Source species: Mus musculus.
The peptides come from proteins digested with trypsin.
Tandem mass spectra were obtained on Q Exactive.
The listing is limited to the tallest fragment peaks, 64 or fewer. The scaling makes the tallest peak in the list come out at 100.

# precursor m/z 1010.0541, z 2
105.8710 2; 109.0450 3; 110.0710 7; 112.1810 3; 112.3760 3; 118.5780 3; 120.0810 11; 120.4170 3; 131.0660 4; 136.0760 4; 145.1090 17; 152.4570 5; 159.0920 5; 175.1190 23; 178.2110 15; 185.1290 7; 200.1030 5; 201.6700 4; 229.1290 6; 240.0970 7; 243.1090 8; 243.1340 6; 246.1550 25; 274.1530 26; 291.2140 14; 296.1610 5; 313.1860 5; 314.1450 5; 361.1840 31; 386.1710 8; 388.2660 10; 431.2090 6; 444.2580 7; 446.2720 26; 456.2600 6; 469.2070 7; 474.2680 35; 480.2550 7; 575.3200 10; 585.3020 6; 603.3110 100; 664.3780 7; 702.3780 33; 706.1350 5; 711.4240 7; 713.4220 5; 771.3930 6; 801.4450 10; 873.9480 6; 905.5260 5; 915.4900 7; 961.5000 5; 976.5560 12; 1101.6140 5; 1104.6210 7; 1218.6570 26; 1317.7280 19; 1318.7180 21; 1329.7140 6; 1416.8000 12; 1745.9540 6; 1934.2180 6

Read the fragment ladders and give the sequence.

Precursor (2+) at m/z 1010.0541: neutral mass 2018.094 Da.

We read the y series from the C-terminus, starting from water plus a proton (19.018):
y1 175.1190: +156.1012 = R
y2 246.1550: +71.0360 = A
y4 480.2550: +234.1000 = a gap consistent with A + Y, or F + S, or H + P
y6 664.3780: +184.1230 = a gap consistent with A + L/I
y8 905.5260: +241.1480 = a gap consistent with L/I + Q
y9 976.5560: +71.0300 = A
y10 1104.6210: +128.0650 = Q
y11 1218.6570: +114.0360 = N
y12 1317.7280: +99.0710 = V
y13 1416.8000: +99.0720 = V
y ion 1745.9540: +329.1540 = a gap, left open
MH+ - last y ion: 273.15 = E with the terminal +144.10

b series, read from the N-terminus, beginning at a proton (1.007):
b1 274.1530: +273.1457 = E with the terminal +144.10
b2 361.1840: +87.0310 = S
b3 474.2680: +113.0840 = L/I
b4 603.3110: +129.0430 = E
b5 702.3780: +99.0670 = V
b6 801.4450: +99.0670 = V
b7 915.4900: +114.0450 = N

Partial sequence: [+144.1021]-ESLEVVNQA{241.1480}{184.1230}{234.1000}AR. L stands for leucine or isoleucine, which have the same mass.

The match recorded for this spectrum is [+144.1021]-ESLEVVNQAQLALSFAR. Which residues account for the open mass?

241.1480: QL, 241.143 by calculation
184.1230: AL, 184.121 by calculation
234.1000: SF, 234.100 by calculation
Its calculated mass is 2018.092 Da, and the precursor gives 2018.094.

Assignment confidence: high
Peaks accounted for: {"120.08": "immonium F", "145.11": "cleaved tag", "175.12": "y1", "185.13": "internal LA", "200.10": "internal QA", "229.13": "y2-NH3", "243.11": "internal NQ", "243.13": "internal LE", "246.16": "y2", "274.15": "b1", "313.19": "internal VVN", "314.15": "internal NQA", "361.18": "b2", "444.26": "y8-H2O^2+", "446.27": "a3", "456.26": "b3-H2O", "474.27": "b3", "480.26": "y4", "575.32": "a4", "585.30": "b4-H2O", "603.31": "b4", "664.38": "y6", "702.38": "b5", "801.45": "b6", "905.53": "y8", "915.49": "b7", "976.56": "y9", "1104.62": "y10", "1218.66": "y11", "1317.73": "y12", "1416.80": "y13", "1745.95": "y16"}